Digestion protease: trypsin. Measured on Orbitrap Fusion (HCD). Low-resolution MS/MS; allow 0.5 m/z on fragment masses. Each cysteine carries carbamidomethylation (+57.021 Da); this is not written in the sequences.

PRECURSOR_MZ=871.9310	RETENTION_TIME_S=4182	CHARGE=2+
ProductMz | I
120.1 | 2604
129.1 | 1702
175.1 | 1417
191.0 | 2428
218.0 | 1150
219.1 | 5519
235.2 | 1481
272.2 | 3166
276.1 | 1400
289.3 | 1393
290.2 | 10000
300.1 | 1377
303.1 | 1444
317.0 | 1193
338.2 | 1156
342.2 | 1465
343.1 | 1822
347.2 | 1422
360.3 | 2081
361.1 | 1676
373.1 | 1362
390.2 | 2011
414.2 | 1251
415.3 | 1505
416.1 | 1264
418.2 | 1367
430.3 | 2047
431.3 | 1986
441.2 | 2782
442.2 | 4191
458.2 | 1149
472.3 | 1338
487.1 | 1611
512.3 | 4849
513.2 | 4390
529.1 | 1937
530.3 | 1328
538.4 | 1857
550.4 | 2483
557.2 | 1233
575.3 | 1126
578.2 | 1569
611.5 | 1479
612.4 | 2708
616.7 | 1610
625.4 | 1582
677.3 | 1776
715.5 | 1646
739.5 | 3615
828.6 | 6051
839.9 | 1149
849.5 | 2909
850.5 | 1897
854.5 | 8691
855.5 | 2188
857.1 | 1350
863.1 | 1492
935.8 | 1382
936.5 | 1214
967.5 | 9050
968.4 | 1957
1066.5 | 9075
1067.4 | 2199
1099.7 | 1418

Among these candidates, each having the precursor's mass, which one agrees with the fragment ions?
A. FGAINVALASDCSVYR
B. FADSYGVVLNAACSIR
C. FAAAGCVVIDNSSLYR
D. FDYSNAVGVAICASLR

C: FAAAGCVVIDNSSLYR. Matches (b and y ions) = 4 for A, 4 for B, 14 for C and 3 for D.

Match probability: 99%
Peak assignments: 290.2 (b3) | 1066.5 (y9) | 967.5 (y8) | 854.5 (y7) | 219.1 (b2) | 739.5 (y6) | 272.2 (b3-H2O) | 550.4 (a6) | 191.0 (a2) | 1067.4 (y9 isotope) | 855.5 (y7 isotope) | 390.2 (a5) | 968.4 (y8 isotope) | 538.4 (y4) | 343.1 (b4-H2O) | 677.3 (b7) | 625.4 (y5) | 578.2 (b6) | 863.1 (p-H2O^2+) | 175.1 (y1) | 418.2 (b5) | 338.2 (y2)